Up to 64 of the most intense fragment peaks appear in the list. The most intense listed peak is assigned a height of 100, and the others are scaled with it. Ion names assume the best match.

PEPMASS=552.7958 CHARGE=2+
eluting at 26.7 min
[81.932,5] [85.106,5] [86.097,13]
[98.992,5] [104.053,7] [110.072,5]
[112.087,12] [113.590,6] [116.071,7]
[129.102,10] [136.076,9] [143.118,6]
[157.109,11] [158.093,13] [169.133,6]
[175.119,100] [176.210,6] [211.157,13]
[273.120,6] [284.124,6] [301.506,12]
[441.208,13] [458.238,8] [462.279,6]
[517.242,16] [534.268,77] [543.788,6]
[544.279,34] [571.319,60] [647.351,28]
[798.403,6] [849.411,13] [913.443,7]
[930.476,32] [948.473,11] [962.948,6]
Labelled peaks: 175.119 y1; 458.238 y4; 571.319 y5; 849.411 y7; 948.473 y8; 534.268 b4; 647.351 b5; 930.476 b8; 157.109 y1-H2O; 158.093 y1-NH3; 273.120 y2-NH3; 441.208 y4-NH3; 517.242 b4-NH3; 913.443 b8-NH3; 543.788 parent-H2O^2; 544.279 parent-NH3^2; 284.124 internal PAD; 86.097 Imm-L/I; 112.087 Imm-R-NH3; 136.076 Imm-Y
Likeliest peptide: RVYDLPADR (confidence 99%)
Chemical formula: C48H77N15O15 | Error: +4.2 ppm | Cleavages seen: 5 of 8 | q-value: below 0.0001 | Protein: Cysteine dioxygenase family protein (OGH68_32120, A0ABY6IIX1) | Protein's organism: Streptomyces peucetius

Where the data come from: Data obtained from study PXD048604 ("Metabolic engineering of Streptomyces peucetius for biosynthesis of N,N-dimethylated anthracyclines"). This sample is of Streptomyces peucetius subsp. caesius origin. The proteins underwent trypsin digestion. MS instrument: Q Exactive HF | fragmentation: HCD.